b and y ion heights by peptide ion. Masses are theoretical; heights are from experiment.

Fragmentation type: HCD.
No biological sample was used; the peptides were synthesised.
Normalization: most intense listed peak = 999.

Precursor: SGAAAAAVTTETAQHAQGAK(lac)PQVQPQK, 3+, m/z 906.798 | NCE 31
pk 1894.925 31 b20
pk 1687.887 5 y15
pk 1488.792 107 y13
pk 1438.692 12 b16
pk 1351.733 111 y12
pk 1287.667 19 y25 2+
pk 1280.696 38 y11
pk 1252.149 31 y24 2+
pk 1216.630 59 y23 2+
pk 1181.111 345 y22 2+
pk 1174.085 56 b24 2+
pk 1152.637 178 y10
pk 1145.593 335 y21 2+
pk 1110.074 373 y20 2+
pk 1110.056 373 b23 2+
pk 1095.616 18 y9
pk 1060.540 450 y19 2+
pk 1060.522 450 b22 2+
pk 1024.579 152 y8
pk 1010.016 36 y18 2+
pk 959.492 141 y17 2+
pk 894.971 54 y16 2+
pk 844.447 23 y15 2+
pk 824.462 646 y7
pk 801.410 68 b10
pk 744.900 170 y13 2+
pk 727.410 10 y6
pk 700.362 6 b9
pk 684.331 106 b15 2+
pk 599.351 82 y5
pk 599.315 188 b8
pk 548.311 12 y9 2+
pk 500.246 548 b7
pk 429.209 614 b6
pk 412.735 33 y7 2+
pk 372.224 999 y3
pk 358.172 435 b5
pk 287.135 572 b4
pk 275.171 58 y2
pk 216.098 599 b3
pk 147.113 201 y1
pk 145.061 282 b2

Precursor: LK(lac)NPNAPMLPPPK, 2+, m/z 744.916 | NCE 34
pk 1175.624 187 y11
pk 1061.581 347 y10
pk 1051.560 23 b9
pk 964.528 40 y9
pk 938.476 17 b8
pk 850.486 81 y8
pk 807.436 22 b7
pk 779.448 197 y7
pk 710.383 47 b6
pk 551.355 34 y5
pk 531.294 29 y10 2+
pk 525.303 47 b4
pk 438.271 999 y4
pk 428.250 248 b3
pk 390.228 80 y7 2+
pk 341.218 264 y3
pk 314.207 406 b2
pk 244.166 159 y2
pk 147.113 79 y1

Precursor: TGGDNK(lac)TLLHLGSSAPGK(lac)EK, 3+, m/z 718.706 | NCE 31
pk 1366.696 138 b13
pk 1295.695 65 y12
pk 1182.611 23 y11
pk 1109.559 27 b10
pk 1045.552 161 y10
pk 1027.032 245 y19 2+
pk 998.521 229 y18 2+
pk 970.010 247 y17 2+
pk 932.468 754 y9
pk 912.497 355 y16 2+
pk 875.447 89 y8
pk 859.416 70 b8
pk 855.475 133 y15 2+
pk 788.415 296 y7
pk 755.417 445 y14 2+
pk 645.284 124 b6
pk 630.346 999 y5
pk 591.809 73 y11 2+
pk 555.283 380 b10 2+
pk 533.293 89 y4
pk 476.271 189 y3
pk 445.168 30 b5
pk 331.125 735 b4
pk 315.676 118 y5 2+
pk 276.155 197 y2
pk 216.098 233 b3
pk 159.076 403 b2
pk 147.113 928 y1

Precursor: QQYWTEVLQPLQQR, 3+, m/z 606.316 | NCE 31
pk 1176.568 7 b9
pk 981.584 6 y8
pk 935.426 77 b7
pk 882.516 70 y7
pk 836.357 142 b6
pk 769.432 191 y6
pk 707.315 1 b5
pk 699.380 5 y11 2+
pk 641.373 999 y5
pk 544.320 77 y4
pk 441.761 4 y7 2+
pk 431.236 64 y3
pk 420.188 45 b3
pk 321.190 175 y5 2+
pk 303.178 64 y2
pk 272.664 4 y4 2+
pk 257.124 43 b2
pk 175.119 75 y1

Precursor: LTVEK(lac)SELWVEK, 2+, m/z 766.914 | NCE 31
pk 1419.737 106 y11
pk 1318.689 359 y10
pk 1257.672 47 b10
pk 1219.620 138 y9
pk 1158.604 14 b9
pk 1090.578 460 y8
pk 890.462 910 y7
pk 803.430 95 y6
pk 674.387 186 y5
pk 643.366 82 b5
pk 629.340 45 b10 2+
pk 610.314 79 y9 2+
pk 561.303 492 y4
pk 375.224 182 y3
pk 314.207 304 b3
pk 276.155 390 y2
pk 215.139 999 b2
pk 147.113 768 y1

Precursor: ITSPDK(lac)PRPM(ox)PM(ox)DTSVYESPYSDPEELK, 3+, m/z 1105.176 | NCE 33
pk 1642.748 43 y14
pk 1555.716 41 y13
pk 1456.648 137 y12
pk 1293.584 133 y11
pk 1211.609 43 b10
pk 1164.542 292 y10
pk 1077.510 536 y9
pk 980.457 64 y8
pk 967.521 38 b8
pk 817.394 157 y7
pk 730.362 73 y6
pk 615.335 999 y5
pk 582.775 38 y10 2+
pk 539.259 78 y9 2+
pk 518.282 30 y4
pk 389.239 61 y3
pk 260.197 50 y2
pk 215.139 58 b2
pk 147.113 35 y1

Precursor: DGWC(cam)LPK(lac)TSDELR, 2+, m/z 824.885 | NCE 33
pk 1130.605 181 y9
pk 1017.521 999 y8
pk 920.468 42 y7
pk 720.352 87 y6
pk 619.305 44 y5
pk 565.806 11 y9 2+
pk 532.273 10 y4
pk 509.264 124 y8 2+
pk 417.246 65 y3
pk 359.135 135 b3
pk 288.203 56 y2
pk 175.119 82 y1
pk 173.056 15 b2

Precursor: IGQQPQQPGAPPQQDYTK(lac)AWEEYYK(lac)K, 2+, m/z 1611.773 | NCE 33
pk 1005.511 779 b10
pk 780.400 987 b7
pk 652.341 562 b6
pk 510.292 778 y3
pk 347.229 966 y2
pk 299.171 999 b3

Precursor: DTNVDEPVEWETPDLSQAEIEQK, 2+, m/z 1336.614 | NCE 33
pk 1358.680 929 y12
pk 1257.632 921 y11
pk 1045.552 647 y9
pk 717.378 999 y6
pk 674.263 545 b6
pk 517.298 559 y4
pk 430.193 685 b4
pk 331.125 486 b3

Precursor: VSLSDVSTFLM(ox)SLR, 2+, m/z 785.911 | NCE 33
pk 1271.630 351 y11
pk 1184.598 177 y10
pk 1069.571 216 y9
pk 970.503 537 y8
pk 936.467 999 b9
pk 883.471 184 y7
pk 782.423 147 y6
pk 635.354 164 y5
pk 502.251 81 b5
pk 387.224 106 b4
pk 375.235 125 y3
pk 288.203 144 y2
pk 187.108 233 b2
pk 175.119 770 y1

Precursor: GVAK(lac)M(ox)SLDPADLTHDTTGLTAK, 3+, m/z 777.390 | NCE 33
pk 1555.760 96 y15
pk 1440.733 426 y14
pk 1343.680 40 y13
pk 1272.643 123 y12
pk 1157.616 115 y11
pk 1044.532 327 y10
pk 1006.486 26 b19 2+
pk 951.959 183 y18 2+
pk 943.484 347 y9
pk 890.429 42 b8
pk 878.442 273 y17 2+
pk 870.909 26 b16 2+
pk 834.926 117 y16 2+
pk 806.425 214 y8
pk 778.384 257 y15 2+
pk 720.870 999 y14 2+
pk 694.342 22 b13 2+
pk 691.398 123 y7
pk 672.344 33 y13 2+
pk 636.825 110 y12 2+
pk 590.351 55 y6
pk 579.312 75 y11 2+
pk 575.286 48 b5
pk 522.770 42 y10 2+
pk 489.303 69 y5
pk 472.246 128 y9 2+
pk 432.282 33 y4
pk 428.250 125 b4
pk 319.198 177 y3
pk 228.134 135 b3
pk 218.150 174 y2
pk 157.097 282 b2
pk 147.113 200 y1

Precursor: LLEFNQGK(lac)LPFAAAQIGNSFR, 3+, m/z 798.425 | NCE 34
pk 1648.881 11 y15
pk 1430.768 15 b12
pk 1391.743 37 y13
pk 1359.731 13 b11
pk 1278.659 611 y12
pk 1212.662 13 b10
pk 1181.606 191 y11
pk 1115.609 337 b9
pk 1036.544 89 b19 2+
pk 1034.538 595 y10
pk 1019.529 10 y18 2+
pk 1002.525 267 b8
pk 963.501 640 y9
pk 892.464 607 y8
pk 821.426 612 y7
pk 802.409 80 b7
pk 745.388 89 b6
pk 693.368 613 y6
pk 680.369 18 b11 2+
pk 639.833 81 y12 2+
pk 617.329 54 b5
pk 606.835 61 b10 2+
pk 580.284 999 y5
pk 558.308 55 b9 2+
pk 523.262 119 y4
pk 503.286 28 b4
pk 501.766 84 b8 2+
pk 482.254 31 y9 2+
pk 409.219 84 y3
pk 356.218 115 b3
pk 322.187 72 y2
pk 227.175 167 b2
pk 175.119 149 y1

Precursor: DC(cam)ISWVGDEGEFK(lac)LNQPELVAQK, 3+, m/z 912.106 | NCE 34
pk 1026.558 486 y9
pk 911.901 187 b15 2+
pk 784.456 999 y7
pk 445.277 283 y4
pk 346.208 475 y3
pk 275.171 350 y2
pk 147.113 707 y1